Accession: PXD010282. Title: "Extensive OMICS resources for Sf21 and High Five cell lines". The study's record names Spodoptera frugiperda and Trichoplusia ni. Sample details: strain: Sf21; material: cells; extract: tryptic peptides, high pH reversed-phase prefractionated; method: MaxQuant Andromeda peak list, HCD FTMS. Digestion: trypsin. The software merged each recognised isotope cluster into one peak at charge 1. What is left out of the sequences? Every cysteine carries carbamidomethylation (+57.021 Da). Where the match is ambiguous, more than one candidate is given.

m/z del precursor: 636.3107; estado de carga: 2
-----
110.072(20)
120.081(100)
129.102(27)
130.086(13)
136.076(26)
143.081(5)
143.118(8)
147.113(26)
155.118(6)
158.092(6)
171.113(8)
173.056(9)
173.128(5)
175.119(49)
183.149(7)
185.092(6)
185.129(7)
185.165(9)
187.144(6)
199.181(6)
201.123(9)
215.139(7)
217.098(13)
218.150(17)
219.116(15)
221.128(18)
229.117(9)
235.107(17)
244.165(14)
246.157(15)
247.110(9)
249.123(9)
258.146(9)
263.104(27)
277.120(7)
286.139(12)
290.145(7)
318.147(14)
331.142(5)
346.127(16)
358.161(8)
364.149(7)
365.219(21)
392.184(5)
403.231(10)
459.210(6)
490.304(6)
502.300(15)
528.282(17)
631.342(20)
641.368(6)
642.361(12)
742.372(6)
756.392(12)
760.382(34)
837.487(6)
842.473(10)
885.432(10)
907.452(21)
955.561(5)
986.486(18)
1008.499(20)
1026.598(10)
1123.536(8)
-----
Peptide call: DGLTEDIYFAK 0.99
Modified residues: none
Monoisotopic mass: 1270.6081 Da
Bonds covered: 9 of 10
Neutral mass: 1270.607 Da
Fragment annotation:
m/z 147.11: y1
m/z 218.15: y2
m/z 365.22: y3
m/z 528.28: y4
m/z 641.37: y5
m/z 756.39: y6
m/z 885.43: y7
m/z 986.49: y8
m/z 173.06: b2
m/z 286.14: b3
m/z 129.10: y1-H2O
m/z 130.09: y1-NH3
m/z 201.12: y2-NH3
m/z 258.15: a3
m/z 346.13: internal TED
m/z 358.16: internal EDI
m/z 392.18: internal DIY
m/z 459.21: internal LTED
m/z 120.08: immonium F
m/z 136.08: immonium Y